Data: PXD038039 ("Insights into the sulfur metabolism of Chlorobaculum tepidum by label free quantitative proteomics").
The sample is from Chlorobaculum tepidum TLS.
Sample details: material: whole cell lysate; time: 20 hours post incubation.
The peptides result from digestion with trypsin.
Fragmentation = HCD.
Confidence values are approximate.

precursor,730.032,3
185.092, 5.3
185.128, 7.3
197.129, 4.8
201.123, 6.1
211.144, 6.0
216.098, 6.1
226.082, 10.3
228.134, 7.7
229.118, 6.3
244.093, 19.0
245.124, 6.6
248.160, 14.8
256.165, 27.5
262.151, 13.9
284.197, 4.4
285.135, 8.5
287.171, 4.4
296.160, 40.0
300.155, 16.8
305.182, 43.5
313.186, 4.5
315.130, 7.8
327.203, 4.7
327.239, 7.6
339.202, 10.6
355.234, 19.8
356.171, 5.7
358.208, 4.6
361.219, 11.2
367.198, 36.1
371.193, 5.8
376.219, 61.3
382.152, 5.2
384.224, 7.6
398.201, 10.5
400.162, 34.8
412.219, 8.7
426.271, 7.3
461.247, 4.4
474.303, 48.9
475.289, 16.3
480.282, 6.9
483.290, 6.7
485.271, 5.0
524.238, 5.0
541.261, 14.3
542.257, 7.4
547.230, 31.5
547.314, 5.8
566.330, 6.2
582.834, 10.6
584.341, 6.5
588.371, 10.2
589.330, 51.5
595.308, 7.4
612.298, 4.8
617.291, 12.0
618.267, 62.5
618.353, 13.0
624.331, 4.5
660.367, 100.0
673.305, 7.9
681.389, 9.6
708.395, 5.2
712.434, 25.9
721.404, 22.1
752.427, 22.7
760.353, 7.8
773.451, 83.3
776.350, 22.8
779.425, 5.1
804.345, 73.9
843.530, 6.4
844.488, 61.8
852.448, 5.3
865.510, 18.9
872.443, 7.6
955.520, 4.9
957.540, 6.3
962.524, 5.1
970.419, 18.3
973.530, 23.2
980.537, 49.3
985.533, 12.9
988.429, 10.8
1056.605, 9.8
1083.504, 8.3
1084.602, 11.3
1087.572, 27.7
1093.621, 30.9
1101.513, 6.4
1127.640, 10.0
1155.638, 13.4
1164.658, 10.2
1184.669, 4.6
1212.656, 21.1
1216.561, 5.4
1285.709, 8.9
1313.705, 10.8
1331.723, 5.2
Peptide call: DFHFAWPSLNEALADLVSR, probability 99%
Formula: C101H146N26O29
Calculated mass: 2187.0749 Da
Intensity explained: 53%
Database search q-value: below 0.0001
Protein: TIGR01777 family protein (CT0131, Q8KG37)
Location: 293-311
Species: Chlorobaculum tepidum
Measured neutral mass: 2187.074 Da
Fragment matches: 262.151 y2, 361.219 y3, 474.303 y4, 589.330 y5, 660.367 y6, 773.451 y7, 844.488 y8, 973.530 y9, 1087.572 y10, 400.162 b3, 547.230 b4, 618.267 b5, 804.345 b6, 988.429 b8, 1101.513 b9, 245.124 y2-NH3, 955.520 y9-H2O, 382.152 b3-H2O, 970.419 b8-H2O, 1083.504 b9-H2O, 542.257 b9-H2O^2, 776.350 a6, 185.092 int PS, 185.128 int AL, 201.123 int SL, 216.098 int NE-CO, 226.082 int NE-H2O, 228.134 int LN, 229.118 int DL, 244.093 int NE, 256.165 int ALA, 285.135 int FH, 300.155 int LAD, 315.130 int NEA, 356.171 int HFA, 371.193 int ALAD, 412.219 int PSLN, 541.261 int PSLNE, 612.298 int PSLNEA